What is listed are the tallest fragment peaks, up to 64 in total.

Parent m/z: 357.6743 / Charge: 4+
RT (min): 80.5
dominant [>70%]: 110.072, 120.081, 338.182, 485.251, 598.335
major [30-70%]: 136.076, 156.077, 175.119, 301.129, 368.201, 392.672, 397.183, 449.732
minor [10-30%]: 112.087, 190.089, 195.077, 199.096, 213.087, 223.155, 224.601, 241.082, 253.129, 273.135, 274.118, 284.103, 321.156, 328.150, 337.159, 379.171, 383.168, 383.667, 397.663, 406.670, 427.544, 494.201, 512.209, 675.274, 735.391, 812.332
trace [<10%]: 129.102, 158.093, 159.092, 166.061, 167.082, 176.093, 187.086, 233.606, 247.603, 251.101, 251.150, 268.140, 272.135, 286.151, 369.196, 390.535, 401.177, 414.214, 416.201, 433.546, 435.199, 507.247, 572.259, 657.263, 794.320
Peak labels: 175.119 y1+ +R, 338.182 y2+ +Y, 485.251 y3+ +F, 598.335 y4+ +I, 735.391 y5+ +H, 368.201 y5++, 449.732 y6++ +Y, 507.247 y7++ +N[Deamidated], 390.535 y8+++ +R, 433.546 y9+++ +E, 158.093 y1-NH3+, 321.156 y2-NH3+, 241.082 b2-H2O+, 397.183 b3-H2O+, 199.096 b3-H2O++, 512.209 b4-H2O+, 675.274 b5-H2O+, 812.332 b6-H2O+, 406.670 b6-H2O++, 223.155 internal HI-CO, 251.150 internal HI, 268.140 internal ER-H2O, 272.135 internal RN[Deamidated], 273.135 internal YH-CO, 286.151 internal ER, 301.129 internal YH, 383.168 internal ERN[Deamidated]-H2O, 401.177 internal ERN[Deamidated], 414.214 internal YHI, 435.199 internal RN[Deamidated]Y, 572.259 internal RN[Deamidated]YH, 110.072 Imm-H, 112.087 Imm-R-NH3, 120.081 Imm-F, 136.076 Imm-Y
Proposed sequence: EERN[Deamidated]YHIFYR
Reliability: secure
Alternatives: none in contention
Mods: deamidation on N4
Formula: C65H90N18O19
Theoretical neutral mass: 1426.6630 Da
Precursor error: +3.6 ppm
Protein: Unconventional myosin-VI (MYO6, Q9UM54)
Location: 241-250
Protein's organism: Homo sapiens
Residues the ladder does not order: none

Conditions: The sample was taken from Homo sapiens. Experimental condition: material: prostate tissue, FFPE radical prostatectomy; extract: whole cell protein extract, FASP digest; method: super-SILAC spike-in, SAX fractionation, Q Exactive. Protein cleavage by trypsin. Tandem mass spectra were obtained by HCD.